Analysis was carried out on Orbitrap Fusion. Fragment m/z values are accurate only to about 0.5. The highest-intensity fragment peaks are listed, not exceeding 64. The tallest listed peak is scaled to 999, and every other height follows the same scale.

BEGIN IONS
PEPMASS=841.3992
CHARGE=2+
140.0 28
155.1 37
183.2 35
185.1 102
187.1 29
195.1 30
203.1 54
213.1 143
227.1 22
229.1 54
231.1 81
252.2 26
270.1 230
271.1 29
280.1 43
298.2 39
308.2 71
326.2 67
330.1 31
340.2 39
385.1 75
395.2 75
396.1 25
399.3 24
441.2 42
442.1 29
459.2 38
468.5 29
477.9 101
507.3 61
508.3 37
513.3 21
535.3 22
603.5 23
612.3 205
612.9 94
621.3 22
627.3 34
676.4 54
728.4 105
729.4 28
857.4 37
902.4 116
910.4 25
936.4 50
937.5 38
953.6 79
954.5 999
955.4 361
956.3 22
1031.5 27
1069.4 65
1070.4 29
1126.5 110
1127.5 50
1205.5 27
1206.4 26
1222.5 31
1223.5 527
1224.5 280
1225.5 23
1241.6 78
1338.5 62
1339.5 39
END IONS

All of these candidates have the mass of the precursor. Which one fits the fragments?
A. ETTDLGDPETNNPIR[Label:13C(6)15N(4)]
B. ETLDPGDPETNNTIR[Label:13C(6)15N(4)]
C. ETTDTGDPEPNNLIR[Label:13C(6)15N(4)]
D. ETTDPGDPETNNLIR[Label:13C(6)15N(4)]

B - ETLDPGDPETNNTIR[Label:13C(6)15N(4)]. The counts of b and y ions that match are 4 for A, 18 for B, 3 for C and 3 for D.

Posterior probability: 99%
Fragment annotation: y1 = 185.1, y2 = 298.2, y3 = 399.3, y4 = 513.3, y5 = 627.3, y6 = 728.4, y7 = 857.4, y8 = 954.5, y8²⁺ = 477.9, y9 = 1069.4, y9²⁺ = 535.3, y10 = 1126.5, y11 = 1223.5, y11²⁺ = 612.3, y12 = 1338.5, b2 = 231.1, b4 = 459.2, y2-H2O = 280.1, y11-H2O = 1205.5, b2-H2O = 213.1, b3-H2O = 326.2, b4-H2O = 441.2, a2 = 203.1, y6 M+1 = 729.4, y8 M+1 = 955.4, y9 M+1 = 1070.4, y10 M+1 = 1127.5, y11 M+1 = 1224.5, y12 M+1 = 1339.5